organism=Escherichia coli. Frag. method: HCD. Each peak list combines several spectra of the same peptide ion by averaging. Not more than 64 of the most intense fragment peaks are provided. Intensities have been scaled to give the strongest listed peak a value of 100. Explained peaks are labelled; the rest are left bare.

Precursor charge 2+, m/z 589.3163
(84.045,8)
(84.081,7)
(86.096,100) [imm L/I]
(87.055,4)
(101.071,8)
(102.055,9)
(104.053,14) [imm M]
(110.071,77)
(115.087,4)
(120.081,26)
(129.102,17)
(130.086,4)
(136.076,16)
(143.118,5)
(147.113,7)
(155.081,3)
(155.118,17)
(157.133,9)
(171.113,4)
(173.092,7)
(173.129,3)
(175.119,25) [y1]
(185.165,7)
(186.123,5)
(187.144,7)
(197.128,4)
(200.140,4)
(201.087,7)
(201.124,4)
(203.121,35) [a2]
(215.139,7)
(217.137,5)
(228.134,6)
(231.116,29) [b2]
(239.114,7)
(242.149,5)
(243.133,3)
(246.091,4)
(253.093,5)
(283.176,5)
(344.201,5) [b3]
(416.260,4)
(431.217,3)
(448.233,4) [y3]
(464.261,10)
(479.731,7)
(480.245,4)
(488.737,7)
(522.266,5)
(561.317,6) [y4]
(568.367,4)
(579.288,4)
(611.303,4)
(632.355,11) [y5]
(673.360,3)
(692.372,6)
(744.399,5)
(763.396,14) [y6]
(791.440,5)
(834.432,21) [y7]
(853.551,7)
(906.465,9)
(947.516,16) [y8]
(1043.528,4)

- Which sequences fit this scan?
  VMIAMALLC(cam)R
Confidence: 99%

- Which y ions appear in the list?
  y1, y3, y4, y5, y6, y7 and y8.

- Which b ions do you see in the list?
  b2 and b3.

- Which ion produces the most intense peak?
  Identity of m/z 86.096: imm L/I - the immonium ion of leucine or isoleucine.